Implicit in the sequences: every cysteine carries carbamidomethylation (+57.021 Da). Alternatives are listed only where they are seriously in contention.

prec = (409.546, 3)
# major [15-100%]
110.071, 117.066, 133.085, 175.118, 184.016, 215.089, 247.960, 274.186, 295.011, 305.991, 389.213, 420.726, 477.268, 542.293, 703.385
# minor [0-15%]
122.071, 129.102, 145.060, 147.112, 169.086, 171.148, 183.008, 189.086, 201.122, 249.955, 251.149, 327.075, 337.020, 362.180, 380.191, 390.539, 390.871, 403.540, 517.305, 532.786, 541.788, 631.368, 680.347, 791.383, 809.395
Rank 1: GSELHWKDVR
Confidence in the match: very strong, 99%
Other contenders: none
Formula: C54H83N17O16; Calculated monoisotopic mass: 1225.6204 Da; Bonds covered: 9 of 9; Taxon: Homo sapiens; Order taken from the database: none
Annotated peaks: 274.19 (y2); 703.39 (y5); 110.07 (Imm-H); 175.12 (y1); 420.73 (y6^2+); 477.27 (y7^2+); 389.21 (y3); 117.07 (a2); 542.29 (y8^2+ isotope); 145.06 (b2); 541.79 (y8^2+); 517.31 (y4); 362.18 (internal ELH-H2O); 532.79 (y8-H2O^2+); 380.19 (internal ELH); 251.15 (internal LH); 403.54 (parent-H2O^3+); 390.54 (y9^3+)

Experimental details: organism=Homo sapiens. Proteins were cut into peptides with trypsin. Acquired with HCD fragmentation.